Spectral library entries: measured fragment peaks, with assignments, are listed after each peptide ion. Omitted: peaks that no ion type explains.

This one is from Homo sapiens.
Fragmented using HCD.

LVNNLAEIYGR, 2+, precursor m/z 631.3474
87.056: 133 Imm-N
102.055: 102 Imm-E
136.075: 700 Imm-Y
158.092: 75 y1-NH3
175.119: 252 y1
185.165: 999 a2
200.139: 73 int. NL-CO
213.159: 324 b2
214.118: 89 int. VN
215.139: 115 int. EI-CO
228.134: 72 int. NL
229.093: 260 int. NN
232.140: 136 y2
243.133: 314 int. EI
327.202: 87 b3
328.161: 58 int. VNN
342.177: 170 int. NNL
378.174: 78 y3-NH3
395.204: 177 y3
508.288: 235 y4
637.330: 313 y5
708.366: 793 y6
821.451: 204 y7
935.493: 180 y8
1032.507: 114 y9-NH3
1049.535: 526 y9
Probability: 0.99

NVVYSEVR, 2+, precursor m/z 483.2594
136.077: 44 Imm-Y
158.094: 13 y1-NH3
171.151: 18 int. VV-CO
175.121: 74 y1
186.126: 774 a2
199.146: 15 int. VV
214.121: 331 b2
235.147: 46 int. VY-CO
257.163: 23 y2-NH3
263.142: 23 int. VY
274.190: 153 y2
313.191: 88 b3
362.137: 14 int. YSE-H2O
380.149: 15 int. YSE
403.234: 27 y3
473.242: 23 y4-NH3
479.217: 18 int. VYSE
490.268: 146 y4
635.318: 20 y5-H2O
636.307: 27 y5-NH3
653.333: 587 y5
734.388: 17 y6-H2O
752.401: 999 y6
851.467: 15 y7
Probability: 0.99

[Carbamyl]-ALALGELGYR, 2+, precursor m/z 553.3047
112.087: 27 Imm-R-NH3
115.050: 134 b1
136.076: 88 Imm-Y
157.134: 218 int. LA-CO
158.092: 76 y1-NH3
159.077: 15 int. GE-CO
169.061: 19 int. GE-H2O
171.113: 35 int. LG
175.119: 207 y1
185.129: 188 int. LA
187.072: 52 int. GE
193.097: 44 int. GY-CO
200.139: 179 a2
221.092: 36 int. GY
228.134: 999 b2
242.150: 30 int. ALG
299.172: 433 b3
300.155: 76 int. LGE
321.156: 60 y2-NH3
338.183: 47 y2
357.177: 37 int. GELG
371.193: 25 int. ALGE
378.178: 98 y3-NH3
395.204: 97 y3
491.261: 54 y4-NH3
508.288: 254 y4
637.331: 63 y5
676.341: 20 y6-H2O
694.353: 773 y6
807.438: 508 y7
878.475: 350 y8
991.560: 41 y9
Probability: 0.99